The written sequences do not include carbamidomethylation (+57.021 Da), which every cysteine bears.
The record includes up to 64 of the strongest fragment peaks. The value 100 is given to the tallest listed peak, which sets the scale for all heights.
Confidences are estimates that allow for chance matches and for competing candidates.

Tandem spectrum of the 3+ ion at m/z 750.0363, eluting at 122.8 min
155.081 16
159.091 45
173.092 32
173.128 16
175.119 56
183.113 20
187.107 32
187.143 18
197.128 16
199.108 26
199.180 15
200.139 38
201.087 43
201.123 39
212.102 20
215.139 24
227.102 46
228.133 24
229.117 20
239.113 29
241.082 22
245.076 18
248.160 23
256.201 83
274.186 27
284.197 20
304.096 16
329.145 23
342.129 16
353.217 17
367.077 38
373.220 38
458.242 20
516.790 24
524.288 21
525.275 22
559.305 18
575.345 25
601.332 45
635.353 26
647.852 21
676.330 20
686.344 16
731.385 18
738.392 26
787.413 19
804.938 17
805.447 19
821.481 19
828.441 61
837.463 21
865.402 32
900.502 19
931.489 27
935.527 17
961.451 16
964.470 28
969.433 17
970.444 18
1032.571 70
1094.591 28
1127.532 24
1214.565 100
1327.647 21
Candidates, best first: {"AEEQEPELTSTPNFVVEVTK selected as M+1": "low", "AEEQ[Deamidated]EPELTSTPNFVVEVTK": "very low"}
The 1 Da shift has two readings: isotope or deamidation.
Measured neutral mass: 2247.087 Da (M+1 peak)
Assignments, assuming the first:
155.081 16 none
159.091 45 none
173.092 32 a2
173.128 16 none
175.119 56 none
183.113 20 none
187.107 32 none
187.143 18 none
197.128 16 none
199.108 26 none
199.180 15 none
200.139 38 none
201.087 43 b2
201.123 39 none
212.102 20 none
215.139 24 none
227.102 46 none
228.133 24 none
229.117 20 none
239.113 29 none
241.082 22 none
245.076 18 none
248.160 23 y2
256.201 83 none
274.186 27 none
284.197 20 none
304.096 16 none
329.145 23 none
342.129 16 none
353.217 17 none
367.077 38 none
373.220 38 none
458.242 20 none
516.790 24 y9++
524.288 21 none
525.275 22 none
559.305 18 none
575.345 25 y5
601.332 45 none
635.353 26 none
647.852 21 none
676.330 20 none
686.344 16 none
731.385 18 none
738.392 26 none
787.413 19 none
804.938 17 none
805.447 19 none
821.481 19 y7
828.441 61 none
837.463 21 none
865.402 32 none
900.502 19 none
931.489 27 none
935.527 17 y8
961.451 16 none
964.470 28 none
969.433 17 none
970.444 18 none
1032.571 70 y9
1094.591 28 none
1127.532 24 none
1214.565 100 none
1327.647 21 none

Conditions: Source species: Mus musculus. Sample conditions: genotype: wild type. Digestion was done with trypsin. Spectra from Q Exactive Plus, fragmentation method HCD.